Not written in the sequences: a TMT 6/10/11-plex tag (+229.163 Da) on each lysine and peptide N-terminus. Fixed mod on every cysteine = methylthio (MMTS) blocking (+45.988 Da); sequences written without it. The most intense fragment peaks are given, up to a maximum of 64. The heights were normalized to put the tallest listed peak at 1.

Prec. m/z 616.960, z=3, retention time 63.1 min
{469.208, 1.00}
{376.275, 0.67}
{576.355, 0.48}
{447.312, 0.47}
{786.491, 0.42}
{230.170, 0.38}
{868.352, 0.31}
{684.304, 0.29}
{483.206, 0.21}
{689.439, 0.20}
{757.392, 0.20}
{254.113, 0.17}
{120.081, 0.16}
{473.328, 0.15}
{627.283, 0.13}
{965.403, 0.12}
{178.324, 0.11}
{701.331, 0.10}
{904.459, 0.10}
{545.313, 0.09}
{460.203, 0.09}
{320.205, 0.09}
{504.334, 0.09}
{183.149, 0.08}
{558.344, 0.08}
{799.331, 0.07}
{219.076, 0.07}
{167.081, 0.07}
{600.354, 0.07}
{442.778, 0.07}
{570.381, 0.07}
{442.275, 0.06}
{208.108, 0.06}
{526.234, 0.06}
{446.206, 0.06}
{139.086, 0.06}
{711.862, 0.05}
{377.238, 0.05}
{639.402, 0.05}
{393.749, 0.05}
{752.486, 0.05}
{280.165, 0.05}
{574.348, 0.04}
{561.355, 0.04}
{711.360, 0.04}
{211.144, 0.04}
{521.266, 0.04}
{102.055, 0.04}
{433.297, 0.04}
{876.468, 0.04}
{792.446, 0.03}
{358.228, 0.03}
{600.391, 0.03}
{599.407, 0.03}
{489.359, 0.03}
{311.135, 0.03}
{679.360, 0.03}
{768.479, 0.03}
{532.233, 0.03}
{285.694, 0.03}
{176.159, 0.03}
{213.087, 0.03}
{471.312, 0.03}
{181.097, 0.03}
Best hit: FCTGDS(ph)PPLEAK
How sure: 99%
Modifications: phosphorylation on S6
Calculated mass: 1847.8605 Da
Explained intensity: 54%
Species: Mus musculus
Precursor neutral mass: 1847.858 Da
Annotated peaks: 102.055 = Imm-E, 120.081 = Imm-F, 183.149 = internal-PL-CO, 211.144 = internal-PL, 230.170 = whole tag, 280.165 = y3-NH3++, 376.275 = y1, 377.238 = b1, 393.749 = y5++, 442.275 = y6++, 442.778 = y6++ 13C, 447.312 = y2, 526.234 = b2, 558.344 = y3-H2O, 576.355 = y3, 627.283 = b3, 684.304 = b4, 689.439 = y4, 768.479 = y5-H2O, 786.491 = y5, 799.331 = b5, 868.352 = b6-H3PO4, 965.403 = b7-H3PO4

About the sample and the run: The sample was sourced from Mus musculus. Sample details: strain: C57BL/6J; material: quadriceps muscle; extract: TiO2 phosphopeptide enrichment (acetyl-lysine flow-through); sex: female; mixed groups: young, aged, aged + Corylin, pooled reference. Digest: trypsin. Mass spectrometer: Orbitrap Fusion Lumos.